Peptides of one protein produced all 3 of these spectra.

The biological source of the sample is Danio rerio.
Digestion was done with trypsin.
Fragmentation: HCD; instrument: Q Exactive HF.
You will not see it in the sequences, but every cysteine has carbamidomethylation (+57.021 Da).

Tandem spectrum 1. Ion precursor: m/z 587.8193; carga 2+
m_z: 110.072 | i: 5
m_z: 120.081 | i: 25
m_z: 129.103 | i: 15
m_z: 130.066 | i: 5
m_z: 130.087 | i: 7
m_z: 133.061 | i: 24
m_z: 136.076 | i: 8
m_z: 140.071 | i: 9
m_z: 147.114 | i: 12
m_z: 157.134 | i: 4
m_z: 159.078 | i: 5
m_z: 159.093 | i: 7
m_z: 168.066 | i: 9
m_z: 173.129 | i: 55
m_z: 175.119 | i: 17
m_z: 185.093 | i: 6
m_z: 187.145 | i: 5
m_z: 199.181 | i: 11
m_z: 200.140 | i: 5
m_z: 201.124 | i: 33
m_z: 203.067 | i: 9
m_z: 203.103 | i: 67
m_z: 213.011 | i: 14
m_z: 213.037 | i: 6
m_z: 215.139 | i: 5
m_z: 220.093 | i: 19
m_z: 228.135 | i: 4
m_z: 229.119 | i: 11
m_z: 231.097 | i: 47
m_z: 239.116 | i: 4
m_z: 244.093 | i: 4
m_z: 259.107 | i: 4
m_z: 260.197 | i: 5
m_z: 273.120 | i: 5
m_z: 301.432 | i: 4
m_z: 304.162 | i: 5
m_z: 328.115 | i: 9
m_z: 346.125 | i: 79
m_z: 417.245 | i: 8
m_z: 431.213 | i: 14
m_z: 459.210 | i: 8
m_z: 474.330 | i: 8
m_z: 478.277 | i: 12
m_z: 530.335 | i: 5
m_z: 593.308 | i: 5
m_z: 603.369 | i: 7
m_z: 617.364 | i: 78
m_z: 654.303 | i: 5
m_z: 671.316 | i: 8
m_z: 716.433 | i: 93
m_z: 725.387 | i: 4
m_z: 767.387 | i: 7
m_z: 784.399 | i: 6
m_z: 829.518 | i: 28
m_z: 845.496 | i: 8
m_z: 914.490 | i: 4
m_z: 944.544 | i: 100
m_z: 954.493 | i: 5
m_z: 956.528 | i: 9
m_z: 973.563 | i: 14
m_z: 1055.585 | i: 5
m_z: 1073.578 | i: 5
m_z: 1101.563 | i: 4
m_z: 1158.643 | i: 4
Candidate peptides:
#1 TEDIVSLIER: 99%
Peak annotations:
m_z: 110.072 | i: 5 | ann: unassigned
m_z: 120.081 | i: 25 | ann: unassigned
m_z: 129.103 | i: 15 | ann: unassigned
m_z: 130.066 | i: 5 | ann: unassigned
m_z: 130.087 | i: 7 | ann: unassigned
m_z: 133.061 | i: 24 | ann: unassigned
m_z: 136.076 | i: 8 | ann: unassigned
m_z: 140.071 | i: 9 | ann: unassigned
m_z: 147.114 | i: 12 | ann: unassigned
m_z: 157.134 | i: 4 | ann: unassigned
m_z: 159.078 | i: 5 | ann: unassigned
m_z: 159.093 | i: 7 | ann: unassigned
m_z: 168.066 | i: 9 | ann: unassigned
m_z: 173.129 | i: 55 | ann: unassigned
m_z: 175.119 | i: 17 | ann: y1
m_z: 185.093 | i: 6 | ann: unassigned
m_z: 187.145 | i: 5 | ann: unassigned
m_z: 199.181 | i: 11 | ann: unassigned
m_z: 200.140 | i: 5 | ann: unassigned
m_z: 201.124 | i: 33 | ann: unassigned
m_z: 203.067 | i: 9 | ann: unassigned
m_z: 203.103 | i: 67 | ann: a2
m_z: 213.011 | i: 14 | ann: unassigned
m_z: 213.037 | i: 6 | ann: unassigned
m_z: 215.139 | i: 5 | ann: unassigned
m_z: 220.093 | i: 19 | ann: unassigned
m_z: 228.135 | i: 4 | ann: unassigned
m_z: 229.119 | i: 11 | ann: int. DI
m_z: 231.097 | i: 47 | ann: b2
m_z: 239.116 | i: 4 | ann: unassigned
m_z: 244.093 | i: 4 | ann: unassigned
m_z: 259.107 | i: 4 | ann: unassigned
m_z: 260.197 | i: 5 | ann: unassigned
m_z: 273.120 | i: 5 | ann: unassigned
m_z: 301.432 | i: 4 | ann: unassigned
m_z: 304.162 | i: 5 | ann: y2
m_z: 328.115 | i: 9 | ann: b3-H2O
m_z: 346.125 | i: 79 | ann: b3
m_z: 417.245 | i: 8 | ann: y3
m_z: 431.213 | i: 14 | ann: a4
m_z: 459.210 | i: 8 | ann: b4
m_z: 474.330 | i: 8 | ann: unassigned
m_z: 478.277 | i: 12 | ann: unassigned
m_z: 530.335 | i: 5 | ann: y4
m_z: 593.308 | i: 5 | ann: unassigned
m_z: 603.369 | i: 7 | ann: unassigned
m_z: 617.364 | i: 78 | ann: y5
m_z: 654.303 | i: 5 | ann: unassigned
m_z: 671.316 | i: 8 | ann: unassigned
m_z: 716.433 | i: 93 | ann: y6
m_z: 725.387 | i: 4 | ann: unassigned
m_z: 767.387 | i: 7 | ann: unassigned
m_z: 784.399 | i: 6 | ann: unassigned
m_z: 829.518 | i: 28 | ann: y7
m_z: 845.496 | i: 8 | ann: unassigned
m_z: 914.490 | i: 4 | ann: unassigned
m_z: 944.544 | i: 100 | ann: y8
m_z: 954.493 | i: 5 | ann: unassigned
m_z: 956.528 | i: 9 | ann: unassigned
m_z: 973.563 | i: 14 | ann: unassigned
m_z: 1055.585 | i: 5 | ann: y9-H2O
m_z: 1073.578 | i: 5 | ann: y9
m_z: 1101.563 | i: 4 | ann: unassigned
m_z: 1158.643 | i: 4 | ann: unassigned
Further peaks fit a co-eluting peptide: TVQELETLLK, charge 2, m/z 587.34; its peaks: 147.114: y1, 201.124: b2, 260.197: y2, 474.330: y4, 603.369: y5, 845.496: y7, 914.490: b8, 973.563: y8

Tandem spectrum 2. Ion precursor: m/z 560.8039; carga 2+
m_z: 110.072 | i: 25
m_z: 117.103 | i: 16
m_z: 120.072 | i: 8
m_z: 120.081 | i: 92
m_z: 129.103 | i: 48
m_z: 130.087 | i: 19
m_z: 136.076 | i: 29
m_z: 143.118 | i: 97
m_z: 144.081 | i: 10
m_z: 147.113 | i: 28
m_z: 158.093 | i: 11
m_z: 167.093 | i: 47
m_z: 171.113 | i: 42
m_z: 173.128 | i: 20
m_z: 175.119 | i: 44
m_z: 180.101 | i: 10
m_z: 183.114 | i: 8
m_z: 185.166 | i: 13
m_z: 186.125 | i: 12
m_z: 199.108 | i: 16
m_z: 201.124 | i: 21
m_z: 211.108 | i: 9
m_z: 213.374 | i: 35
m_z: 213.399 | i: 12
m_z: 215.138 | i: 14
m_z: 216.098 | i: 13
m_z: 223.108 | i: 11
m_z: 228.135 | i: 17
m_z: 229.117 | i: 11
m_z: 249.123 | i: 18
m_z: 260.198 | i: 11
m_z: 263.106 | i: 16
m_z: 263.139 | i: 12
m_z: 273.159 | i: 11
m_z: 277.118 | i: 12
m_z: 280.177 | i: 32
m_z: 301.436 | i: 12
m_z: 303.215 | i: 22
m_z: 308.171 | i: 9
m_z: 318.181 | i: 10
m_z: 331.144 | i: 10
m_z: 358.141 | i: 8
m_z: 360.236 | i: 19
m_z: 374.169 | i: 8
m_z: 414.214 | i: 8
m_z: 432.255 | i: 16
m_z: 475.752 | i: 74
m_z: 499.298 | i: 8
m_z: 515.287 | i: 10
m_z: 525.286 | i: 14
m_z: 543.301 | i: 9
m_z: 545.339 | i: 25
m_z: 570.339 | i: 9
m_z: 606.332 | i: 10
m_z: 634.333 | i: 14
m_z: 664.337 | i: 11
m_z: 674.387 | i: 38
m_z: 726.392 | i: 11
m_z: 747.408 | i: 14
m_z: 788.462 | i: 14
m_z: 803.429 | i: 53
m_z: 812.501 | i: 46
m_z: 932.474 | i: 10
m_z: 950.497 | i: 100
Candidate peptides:
#1 AVFEELEKR: 99%
Peak annotations:
m_z: 110.072 | i: 25 | ann: unassigned
m_z: 117.103 | i: 16 | ann: unassigned
m_z: 120.072 | i: 8 | ann: unassigned
m_z: 120.081 | i: 92 | ann: imm(F)
m_z: 129.103 | i: 48 | ann: unassigned
m_z: 130.087 | i: 19 | ann: unassigned
m_z: 136.076 | i: 29 | ann: unassigned
m_z: 143.118 | i: 97 | ann: a2
m_z: 144.081 | i: 10 | ann: unassigned
m_z: 147.113 | i: 28 | ann: unassigned
m_z: 158.093 | i: 11 | ann: y1-NH3
m_z: 167.093 | i: 47 | ann: unassigned
m_z: 171.113 | i: 42 | ann: b2
m_z: 173.128 | i: 20 | ann: unassigned
m_z: 175.119 | i: 44 | ann: y1
m_z: 180.101 | i: 10 | ann: unassigned
m_z: 183.114 | i: 8 | ann: unassigned
m_z: 185.166 | i: 13 | ann: unassigned
m_z: 186.125 | i: 12 | ann: unassigned
m_z: 199.108 | i: 16 | ann: unassigned
m_z: 201.124 | i: 21 | ann: unassigned
m_z: 211.108 | i: 9 | ann: unassigned
m_z: 213.374 | i: 35 | ann: unassigned
m_z: 213.399 | i: 12 | ann: unassigned
m_z: 215.138 | i: 14 | ann: unassigned
m_z: 216.098 | i: 13 | ann: unassigned
m_z: 223.108 | i: 11 | ann: unassigned
m_z: 228.135 | i: 17 | ann: unassigned
m_z: 229.117 | i: 11 | ann: unassigned
m_z: 249.123 | i: 18 | ann: int. FE-CO
m_z: 260.198 | i: 11 | ann: unassigned
m_z: 263.106 | i: 16 | ann: unassigned
m_z: 263.139 | i: 12 | ann: unassigned
m_z: 273.159 | i: 11 | ann: unassigned
m_z: 277.118 | i: 12 | ann: int. FE
m_z: 280.177 | i: 32 | ann: unassigned
m_z: 301.436 | i: 12 | ann: unassigned
m_z: 303.215 | i: 22 | ann: y2
m_z: 308.171 | i: 9 | ann: unassigned
m_z: 318.181 | i: 10 | ann: b3
m_z: 331.144 | i: 10 | ann: unassigned
m_z: 358.141 | i: 8 | ann: unassigned
m_z: 360.236 | i: 19 | ann: unassigned
m_z: 374.169 | i: 8 | ann: unassigned
m_z: 414.214 | i: 8 | ann: unassigned
m_z: 432.255 | i: 16 | ann: y3
m_z: 475.752 | i: 74 | ann: y7²⁺
m_z: 499.298 | i: 8 | ann: unassigned
m_z: 515.287 | i: 10 | ann: unassigned
m_z: 525.286 | i: 14 | ann: y8²⁺
m_z: 543.301 | i: 9 | ann: unassigned
m_z: 545.339 | i: 25 | ann: y4
m_z: 570.339 | i: 9 | ann: unassigned
m_z: 606.332 | i: 10 | ann: unassigned
m_z: 634.333 | i: 14 | ann: unassigned
m_z: 664.337 | i: 11 | ann: unassigned
m_z: 674.387 | i: 38 | ann: y5
m_z: 726.392 | i: 11 | ann: unassigned
m_z: 747.408 | i: 14 | ann: unassigned
m_z: 788.462 | i: 14 | ann: unassigned
m_z: 803.429 | i: 53 | ann: y6
m_z: 812.501 | i: 46 | ann: unassigned
m_z: 932.474 | i: 10 | ann: unassigned
m_z: 950.497 | i: 100 | ann: y7

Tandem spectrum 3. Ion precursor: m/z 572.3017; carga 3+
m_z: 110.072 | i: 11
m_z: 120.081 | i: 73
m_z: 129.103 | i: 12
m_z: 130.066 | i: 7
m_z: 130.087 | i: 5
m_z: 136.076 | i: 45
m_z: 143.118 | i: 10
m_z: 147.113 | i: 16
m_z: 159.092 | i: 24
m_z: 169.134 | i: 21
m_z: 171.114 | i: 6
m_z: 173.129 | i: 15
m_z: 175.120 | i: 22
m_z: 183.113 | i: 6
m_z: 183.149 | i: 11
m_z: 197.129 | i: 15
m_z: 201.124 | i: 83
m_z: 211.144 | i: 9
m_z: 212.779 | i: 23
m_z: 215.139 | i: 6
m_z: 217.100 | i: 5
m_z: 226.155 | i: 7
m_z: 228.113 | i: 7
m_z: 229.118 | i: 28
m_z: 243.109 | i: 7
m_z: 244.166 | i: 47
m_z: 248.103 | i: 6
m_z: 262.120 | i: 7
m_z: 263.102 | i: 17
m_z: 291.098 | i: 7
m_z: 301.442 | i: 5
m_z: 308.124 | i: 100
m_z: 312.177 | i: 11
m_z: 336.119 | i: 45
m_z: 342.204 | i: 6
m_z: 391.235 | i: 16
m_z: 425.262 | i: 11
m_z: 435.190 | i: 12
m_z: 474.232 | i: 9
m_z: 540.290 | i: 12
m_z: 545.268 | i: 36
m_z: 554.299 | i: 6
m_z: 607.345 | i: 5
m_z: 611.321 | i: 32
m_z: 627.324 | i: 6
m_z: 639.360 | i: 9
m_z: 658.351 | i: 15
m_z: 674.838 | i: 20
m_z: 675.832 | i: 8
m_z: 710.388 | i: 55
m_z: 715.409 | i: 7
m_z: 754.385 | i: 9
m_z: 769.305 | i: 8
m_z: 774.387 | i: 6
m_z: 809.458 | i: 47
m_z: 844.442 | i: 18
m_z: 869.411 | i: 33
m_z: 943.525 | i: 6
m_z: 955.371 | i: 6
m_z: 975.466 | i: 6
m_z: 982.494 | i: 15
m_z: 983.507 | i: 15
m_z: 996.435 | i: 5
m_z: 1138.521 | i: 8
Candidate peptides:
#1 VAPVPLYNSFTDVHR: 99%
Peak annotations:
m_z: 110.072 | i: 11 | ann: imm(H)
m_z: 120.081 | i: 73 | ann: imm(F)
m_z: 129.103 | i: 12 | ann: unassigned
m_z: 130.066 | i: 7 | ann: unassigned
m_z: 130.087 | i: 5 | ann: unassigned
m_z: 136.076 | i: 45 | ann: imm(Y)
m_z: 143.118 | i: 10 | ann: a2
m_z: 147.113 | i: 16 | ann: unassigned
m_z: 159.092 | i: 24 | ann: unassigned
m_z: 169.134 | i: 21 | ann: unassigned
m_z: 171.114 | i: 6 | ann: b2
m_z: 173.129 | i: 15 | ann: unassigned
m_z: 175.120 | i: 22 | ann: y1
m_z: 183.113 | i: 6 | ann: unassigned
m_z: 183.149 | i: 11 | ann: unassigned
m_z: 197.129 | i: 15 | ann: unassigned
m_z: 201.124 | i: 83 | ann: unassigned
m_z: 211.144 | i: 9 | ann: unassigned
m_z: 212.779 | i: 23 | ann: unassigned
m_z: 215.139 | i: 6 | ann: unassigned
m_z: 217.100 | i: 5 | ann: unassigned
m_z: 226.155 | i: 7 | ann: unassigned
m_z: 228.113 | i: 7 | ann: unassigned
m_z: 229.118 | i: 28 | ann: unassigned
m_z: 243.109 | i: 7 | ann: unassigned
m_z: 244.166 | i: 47 | ann: unassigned
m_z: 248.103 | i: 6 | ann: unassigned
m_z: 262.120 | i: 7 | ann: unassigned
m_z: 263.102 | i: 17 | ann: unassigned
m_z: 291.098 | i: 7 | ann: unassigned
m_z: 301.442 | i: 5 | ann: unassigned
m_z: 308.124 | i: 100 | ann: unassigned
m_z: 312.177 | i: 11 | ann: y2
m_z: 336.119 | i: 45 | ann: unassigned
m_z: 342.204 | i: 6 | ann: unassigned
m_z: 391.235 | i: 16 | ann: unassigned
m_z: 425.262 | i: 11 | ann: unassigned
m_z: 435.190 | i: 12 | ann: unassigned
m_z: 474.232 | i: 9 | ann: unassigned
m_z: 540.290 | i: 12 | ann: unassigned
m_z: 545.268 | i: 36 | ann: unassigned
m_z: 554.299 | i: 6 | ann: unassigned
m_z: 607.345 | i: 5 | ann: unassigned
m_z: 611.321 | i: 32 | ann: unassigned
m_z: 627.324 | i: 6 | ann: y5
m_z: 639.360 | i: 9 | ann: unassigned
m_z: 658.351 | i: 15 | ann: unassigned
m_z: 674.838 | i: 20 | ann: y11²⁺
m_z: 675.832 | i: 8 | ann: unassigned
m_z: 710.388 | i: 55 | ann: unassigned
m_z: 715.409 | i: 7 | ann: unassigned
m_z: 754.385 | i: 9 | ann: unassigned
m_z: 769.305 | i: 8 | ann: unassigned
m_z: 774.387 | i: 6 | ann: y6
m_z: 809.458 | i: 47 | ann: unassigned
m_z: 844.442 | i: 18 | ann: unassigned
m_z: 869.411 | i: 33 | ann: unassigned
m_z: 943.525 | i: 6 | ann: unassigned
m_z: 955.371 | i: 6 | ann: unassigned
m_z: 975.466 | i: 6 | ann: y8
m_z: 982.494 | i: 15 | ann: unassigned
m_z: 983.507 | i: 15 | ann: unassigned
m_z: 996.435 | i: 5 | ann: unassigned
m_z: 1138.521 | i: 8 | ann: y9

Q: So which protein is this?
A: Kynureninase (kynu, A0A0R4IQY2).

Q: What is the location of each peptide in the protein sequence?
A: TEDIVSLIER (193-202), AVFEELEKR (405-413), VAPVPLYNSFTDVHR (427-441).

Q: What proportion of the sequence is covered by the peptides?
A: They cover 34 of 455 residues (7%).